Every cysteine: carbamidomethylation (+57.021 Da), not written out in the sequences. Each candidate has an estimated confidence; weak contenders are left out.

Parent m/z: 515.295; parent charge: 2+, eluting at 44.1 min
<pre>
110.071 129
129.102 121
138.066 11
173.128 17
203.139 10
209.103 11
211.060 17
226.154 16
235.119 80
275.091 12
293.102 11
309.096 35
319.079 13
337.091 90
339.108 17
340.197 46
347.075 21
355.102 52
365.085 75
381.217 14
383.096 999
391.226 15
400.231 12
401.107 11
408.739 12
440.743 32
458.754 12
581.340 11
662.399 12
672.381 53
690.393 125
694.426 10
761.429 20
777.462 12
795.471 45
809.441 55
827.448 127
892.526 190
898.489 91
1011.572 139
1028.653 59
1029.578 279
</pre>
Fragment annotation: 203.14: y2 +AL; 340.20: y3 +H; 581.34: y5 +LQ; 694.43: y6 +L; 795.47: y7 +T; 892.53: y8 +P; 235.12: b2 +HP; 690.39: b6; 827.45: b7 +H; 898.49: b8 +A; 777.46: y7-18; 672.38: b6-18; 809.44: b7-18; 440.74: b8-18^2+; 662.40: a6; 1029.58: prec; 110.07: imm. H
What it could be:
#1 HPTLLQHAL: 0.99
Calculated mass: 1028.5767 Da
Bond coverage: 7 of 8
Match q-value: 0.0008
Protein: GATOR1 complex protein NPRL3 (NPRL3, Q12980)
Taxon: Homo sapiens
Precursor neutral mass: 1028.575 Da

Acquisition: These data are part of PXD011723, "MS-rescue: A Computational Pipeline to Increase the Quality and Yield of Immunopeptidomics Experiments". The biological source of the sample is Homo sapiens. The samples were not digested with a protease. Acquired on Orbitrap Fusion Lumos.